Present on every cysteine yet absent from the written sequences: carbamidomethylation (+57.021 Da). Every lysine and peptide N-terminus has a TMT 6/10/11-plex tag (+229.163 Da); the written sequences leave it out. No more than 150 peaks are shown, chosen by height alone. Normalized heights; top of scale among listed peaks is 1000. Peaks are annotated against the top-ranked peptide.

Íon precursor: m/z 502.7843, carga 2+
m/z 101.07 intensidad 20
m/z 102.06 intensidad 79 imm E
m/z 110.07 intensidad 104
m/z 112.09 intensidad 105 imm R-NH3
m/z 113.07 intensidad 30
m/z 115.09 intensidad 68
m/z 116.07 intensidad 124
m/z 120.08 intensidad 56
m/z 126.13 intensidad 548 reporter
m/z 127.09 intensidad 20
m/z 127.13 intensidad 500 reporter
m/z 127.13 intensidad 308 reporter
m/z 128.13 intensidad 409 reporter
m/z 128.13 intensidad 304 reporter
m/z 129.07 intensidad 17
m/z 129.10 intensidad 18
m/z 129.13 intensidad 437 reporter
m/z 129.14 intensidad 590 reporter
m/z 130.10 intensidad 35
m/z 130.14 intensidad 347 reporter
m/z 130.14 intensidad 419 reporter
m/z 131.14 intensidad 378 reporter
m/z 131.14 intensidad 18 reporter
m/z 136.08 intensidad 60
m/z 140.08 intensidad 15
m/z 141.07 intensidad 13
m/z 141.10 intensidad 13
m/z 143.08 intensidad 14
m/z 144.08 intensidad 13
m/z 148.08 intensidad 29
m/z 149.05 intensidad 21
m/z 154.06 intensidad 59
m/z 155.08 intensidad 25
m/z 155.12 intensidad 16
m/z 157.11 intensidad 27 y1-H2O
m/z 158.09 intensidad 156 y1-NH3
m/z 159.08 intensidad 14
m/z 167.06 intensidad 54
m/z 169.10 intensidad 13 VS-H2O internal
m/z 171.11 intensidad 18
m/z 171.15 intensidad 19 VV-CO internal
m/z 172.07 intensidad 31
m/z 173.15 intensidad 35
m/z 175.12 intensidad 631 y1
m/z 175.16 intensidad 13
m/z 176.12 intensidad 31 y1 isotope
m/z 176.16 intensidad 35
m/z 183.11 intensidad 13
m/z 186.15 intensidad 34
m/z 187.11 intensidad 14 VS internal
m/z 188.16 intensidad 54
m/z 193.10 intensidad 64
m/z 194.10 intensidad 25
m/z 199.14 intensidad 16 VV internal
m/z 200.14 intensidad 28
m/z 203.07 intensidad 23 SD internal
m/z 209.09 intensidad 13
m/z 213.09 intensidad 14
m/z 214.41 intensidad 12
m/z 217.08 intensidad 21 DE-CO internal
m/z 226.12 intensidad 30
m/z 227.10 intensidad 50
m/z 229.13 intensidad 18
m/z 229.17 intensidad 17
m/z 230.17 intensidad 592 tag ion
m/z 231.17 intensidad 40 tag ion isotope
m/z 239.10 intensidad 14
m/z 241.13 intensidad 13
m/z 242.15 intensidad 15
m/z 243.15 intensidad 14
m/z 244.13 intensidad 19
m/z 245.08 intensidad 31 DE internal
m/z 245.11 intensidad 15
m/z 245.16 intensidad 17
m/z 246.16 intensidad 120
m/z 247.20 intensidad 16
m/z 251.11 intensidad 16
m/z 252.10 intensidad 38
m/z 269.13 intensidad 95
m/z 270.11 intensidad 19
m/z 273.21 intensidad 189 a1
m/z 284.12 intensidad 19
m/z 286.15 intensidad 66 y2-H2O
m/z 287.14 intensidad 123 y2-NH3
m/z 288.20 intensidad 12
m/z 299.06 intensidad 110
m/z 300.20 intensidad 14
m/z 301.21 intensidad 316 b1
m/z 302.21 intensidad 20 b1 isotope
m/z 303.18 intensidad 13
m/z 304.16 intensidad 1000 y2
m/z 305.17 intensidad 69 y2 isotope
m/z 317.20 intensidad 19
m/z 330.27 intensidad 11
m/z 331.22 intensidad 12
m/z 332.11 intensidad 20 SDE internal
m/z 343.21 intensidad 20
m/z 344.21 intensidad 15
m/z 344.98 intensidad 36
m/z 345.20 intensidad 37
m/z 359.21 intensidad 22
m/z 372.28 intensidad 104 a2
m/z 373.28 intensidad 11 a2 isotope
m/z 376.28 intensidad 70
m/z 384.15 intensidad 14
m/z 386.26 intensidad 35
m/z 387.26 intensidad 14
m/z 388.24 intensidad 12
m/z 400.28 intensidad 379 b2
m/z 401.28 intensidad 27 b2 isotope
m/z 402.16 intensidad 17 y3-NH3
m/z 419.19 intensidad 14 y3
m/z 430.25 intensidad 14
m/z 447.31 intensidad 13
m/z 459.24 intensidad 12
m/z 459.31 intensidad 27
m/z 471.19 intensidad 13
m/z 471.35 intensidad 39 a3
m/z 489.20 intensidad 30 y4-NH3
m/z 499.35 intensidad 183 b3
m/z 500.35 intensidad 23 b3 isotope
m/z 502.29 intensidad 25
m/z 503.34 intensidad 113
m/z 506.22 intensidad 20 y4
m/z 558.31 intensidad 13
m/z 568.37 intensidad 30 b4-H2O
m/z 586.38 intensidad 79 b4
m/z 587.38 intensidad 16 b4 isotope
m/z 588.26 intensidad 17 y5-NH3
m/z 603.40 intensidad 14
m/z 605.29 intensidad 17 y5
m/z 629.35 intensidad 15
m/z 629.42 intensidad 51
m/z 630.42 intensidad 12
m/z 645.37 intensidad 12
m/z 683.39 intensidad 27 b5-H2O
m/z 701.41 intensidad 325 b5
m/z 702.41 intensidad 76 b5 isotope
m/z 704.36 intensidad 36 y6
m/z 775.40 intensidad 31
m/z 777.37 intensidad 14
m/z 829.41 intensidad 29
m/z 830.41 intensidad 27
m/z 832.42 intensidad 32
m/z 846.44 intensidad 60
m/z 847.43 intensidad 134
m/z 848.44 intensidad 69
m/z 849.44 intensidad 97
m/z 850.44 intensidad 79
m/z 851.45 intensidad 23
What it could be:
#1 AVVSDER: 99%
Modified residues: only the fixed ones
Elemental formula: C39[13C]4H74N11[15N]O15
Calculated monoisotopic mass: 1003.5501 Da
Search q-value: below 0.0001
Organism: Mus musculus
Stretches of unproven order: none

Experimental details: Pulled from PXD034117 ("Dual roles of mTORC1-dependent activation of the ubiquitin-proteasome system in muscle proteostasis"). The sample was taken from Mus musculus. Experimental condition: material: skeletal muscle. The digest was prepared with trypsin. Recorded on Q Exactive HF.